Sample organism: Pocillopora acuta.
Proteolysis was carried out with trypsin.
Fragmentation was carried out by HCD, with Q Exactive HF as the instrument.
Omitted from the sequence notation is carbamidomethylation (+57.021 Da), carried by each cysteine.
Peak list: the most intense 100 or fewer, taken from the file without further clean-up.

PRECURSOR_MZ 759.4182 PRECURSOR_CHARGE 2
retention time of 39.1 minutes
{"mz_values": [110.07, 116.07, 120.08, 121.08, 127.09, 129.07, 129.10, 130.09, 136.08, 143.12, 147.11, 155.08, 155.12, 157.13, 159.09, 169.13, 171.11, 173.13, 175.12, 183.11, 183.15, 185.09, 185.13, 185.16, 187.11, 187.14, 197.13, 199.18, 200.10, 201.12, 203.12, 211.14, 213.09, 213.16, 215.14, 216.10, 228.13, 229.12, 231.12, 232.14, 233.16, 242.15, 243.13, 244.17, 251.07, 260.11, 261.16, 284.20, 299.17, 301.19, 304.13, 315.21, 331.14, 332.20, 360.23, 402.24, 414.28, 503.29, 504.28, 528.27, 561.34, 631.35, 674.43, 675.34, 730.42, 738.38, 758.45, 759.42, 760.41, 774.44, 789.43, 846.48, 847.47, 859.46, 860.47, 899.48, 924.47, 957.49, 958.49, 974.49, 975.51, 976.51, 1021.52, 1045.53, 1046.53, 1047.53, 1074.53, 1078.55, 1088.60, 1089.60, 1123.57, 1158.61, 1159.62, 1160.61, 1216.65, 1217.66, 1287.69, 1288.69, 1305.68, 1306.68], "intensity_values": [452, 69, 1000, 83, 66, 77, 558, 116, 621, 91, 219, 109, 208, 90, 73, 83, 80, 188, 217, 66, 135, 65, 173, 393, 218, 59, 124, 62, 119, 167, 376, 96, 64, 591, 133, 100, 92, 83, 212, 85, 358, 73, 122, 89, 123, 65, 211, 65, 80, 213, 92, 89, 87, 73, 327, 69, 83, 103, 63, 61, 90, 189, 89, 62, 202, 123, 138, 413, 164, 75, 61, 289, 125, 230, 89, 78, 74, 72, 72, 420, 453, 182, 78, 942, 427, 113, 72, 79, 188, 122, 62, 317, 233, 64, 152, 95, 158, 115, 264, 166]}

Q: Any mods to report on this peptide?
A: Negative.

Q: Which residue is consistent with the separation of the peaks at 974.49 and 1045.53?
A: The difference is 71.04, which corresponds to alanine (A), residue mass 71.04.

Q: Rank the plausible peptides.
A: VLFIADEVQTGLGR 0.99

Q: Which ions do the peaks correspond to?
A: imm F (120.08), imm F 13C (121.08), y1+ (175.12), a2+ (185.16), b2+ (213.16), internal-GLG (228.13), y2+ (232.14), internal-FIA (332.20), b3+ (360.23), y4+ (402.24), y5+ (503.29), y6+ (631.35), y7+ (730.42), parent++ (759.42), y8+ (859.46), y8+ 13C (860.47), y9+ (974.49), y10+ (1045.53), y10+ 13C (1046.53), y10+ 13C2 (1047.53), y11+ (1158.61), y11+ 13C (1159.62), y12+ (1305.68), y12+ 13C (1306.68)

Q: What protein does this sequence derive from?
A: Ornithine aminotransferase (pdam_00012365, A0A3M6TIQ1, Pocillopora damicornis), residues 251 to 264 (shared; other genes: 1).